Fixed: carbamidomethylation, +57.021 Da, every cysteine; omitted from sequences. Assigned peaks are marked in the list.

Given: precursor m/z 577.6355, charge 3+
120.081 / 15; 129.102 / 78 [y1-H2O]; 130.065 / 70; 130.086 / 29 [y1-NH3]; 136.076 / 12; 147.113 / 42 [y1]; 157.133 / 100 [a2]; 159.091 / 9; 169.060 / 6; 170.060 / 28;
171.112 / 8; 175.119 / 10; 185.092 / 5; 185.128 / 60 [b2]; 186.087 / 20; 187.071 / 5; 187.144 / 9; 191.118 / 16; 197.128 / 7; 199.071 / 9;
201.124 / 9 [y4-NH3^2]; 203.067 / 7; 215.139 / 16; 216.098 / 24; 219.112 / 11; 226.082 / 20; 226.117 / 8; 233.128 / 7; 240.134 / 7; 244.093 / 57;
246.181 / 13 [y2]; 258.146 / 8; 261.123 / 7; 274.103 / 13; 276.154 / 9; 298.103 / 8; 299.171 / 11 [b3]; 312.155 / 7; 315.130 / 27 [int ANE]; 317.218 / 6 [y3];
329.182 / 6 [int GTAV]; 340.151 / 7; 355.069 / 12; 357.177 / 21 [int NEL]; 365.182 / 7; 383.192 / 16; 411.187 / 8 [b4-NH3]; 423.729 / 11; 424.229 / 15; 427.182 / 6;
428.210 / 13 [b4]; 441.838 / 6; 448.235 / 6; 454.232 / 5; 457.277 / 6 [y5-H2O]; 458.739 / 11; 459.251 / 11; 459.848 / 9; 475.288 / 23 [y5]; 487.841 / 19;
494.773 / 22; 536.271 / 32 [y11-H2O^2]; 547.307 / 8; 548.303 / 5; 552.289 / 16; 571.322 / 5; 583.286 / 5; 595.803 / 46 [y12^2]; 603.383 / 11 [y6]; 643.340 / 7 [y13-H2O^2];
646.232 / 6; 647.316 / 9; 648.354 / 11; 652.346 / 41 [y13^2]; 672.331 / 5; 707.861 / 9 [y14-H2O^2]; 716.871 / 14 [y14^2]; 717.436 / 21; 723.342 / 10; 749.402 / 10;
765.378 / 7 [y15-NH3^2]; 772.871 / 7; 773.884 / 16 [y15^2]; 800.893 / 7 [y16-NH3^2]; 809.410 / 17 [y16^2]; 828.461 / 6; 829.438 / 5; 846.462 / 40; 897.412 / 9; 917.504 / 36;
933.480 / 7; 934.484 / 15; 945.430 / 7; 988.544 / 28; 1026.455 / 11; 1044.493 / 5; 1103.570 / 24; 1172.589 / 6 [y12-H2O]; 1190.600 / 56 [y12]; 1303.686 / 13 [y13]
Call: LANELTDAADNKGTAVK (99%)
Modified residues: none; Formula: C72H123N21O28; Calculated monoisotopic mass: 1729.8846 Da

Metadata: The digest was prepared with trypsin. Fragmentation: HCD.